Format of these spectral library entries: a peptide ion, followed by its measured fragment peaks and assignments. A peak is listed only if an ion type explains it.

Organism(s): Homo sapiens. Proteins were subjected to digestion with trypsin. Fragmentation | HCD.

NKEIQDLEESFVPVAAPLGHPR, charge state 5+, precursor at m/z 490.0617
• 101.071 — 19 imm Q
• 102.056 — 16 imm E
• 110.072 — 8 imm H
• 120.081 — 100 imm F
• 169.134 — 50 int(VP-CO)
• 171.113 — 9 int(VA)
• 197.129 — 31 int(VP)
• 201.124 — 46 int(DL-CO)
• 229.118 — 12 int(DL)
• 242.150 — 8 int(IQ)
• 259.094 — 8 int(EE)
• 268.166 — 33 int(PVA)
• 272.172 — 14 y2
• 338.698 — 39 y6++
• 338.866 — 58 y10+++
• 339.201 — 74 int(PVAA)
• 364.683 — 8 b6++
• 372.183 — 4 b3
• 374.214 — 9 y7++
• 409.735 — 10 y8++
• 459.269 — 8 y9++
• 466.253 — 17 y4
• 485.270 — 9 b4
• 485.745 — 4 b8++
• 507.797 — 44 y10++
• 579.337 — 7 y5
• 584.773 — 8 b10-H2O++
• 676.390 — 62 y6
• 728.359 — 20 b6
• 747.430 — 13 y7
• 818.463 — 42 y8
• 841.435 — 9 b7
• 1168.541 — 11 b10-H2O
Reliability: confident

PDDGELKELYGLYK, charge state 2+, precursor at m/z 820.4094
• 129.102 — 43 y1-H2O
• 130.086 — 24 y1-NH3
• 136.075 — 47 imm Y
• 147.112 — 47 y1
• 185.092 — 15 a2
• 187.071 — 5 int(GE)
• 213.086 — 27 b2
• 242.185 — 4 int(LK)
• 292.165 — 16 y2-H2O
• 302.097 — 19 int(DGE)
• 310.175 — 100 y2
• 328.113 — 53 b3
• 334.175 — 7 int(LYG)
• 385.134 — 13 b4
• 415.180 — 5 int(DGEL)
• 417.124 — 7 int(DDGE)
• 423.259 — 12 y3
• 480.281 — 40 y4
• 486.182 — 17 a5
• 496.166 — 13 b5-H2O
• 514.177 — 62 b5
• 534.292 — 5 int(KELY)
• 563.830 — 6 y9++
• 599.265 — 21 a6
• 627.259 — 32 b6
• 643.342 — 35 y5
• 656.860 — 33 y11++
• 665.825 — 7 b12++
• 705.866 — 6 y12-NH3++
• 714.373 — 71 y12++
• 755.357 — 20 b7
• 771.885 — 37 y13++
• 811.408 — 23 prec-H2O++
• 811.907 — 26 prec-H2O++ 13C
• 866.388 — 12 b8-H2O
• 867.466 — 11 y7-H2O
• 884.400 — 15 b8
• 885.472 — 49 y7
• 997.481 — 20 b9
• 1013.564 — 59 y8
• 1126.647 — 40 y9
• 1160.540 — 12 b10
• 1217.562 — 19 b11
• 1255.692 — 8 y10
• 1312.704 — 22 y11
• 1330.649 — 38 b12
• 1427.745 — 13 y12
• 1493.712 — 11 b13
• 1494.715 — 11 b13 13C
• 1542.768 — 9 y13
Reliability: confident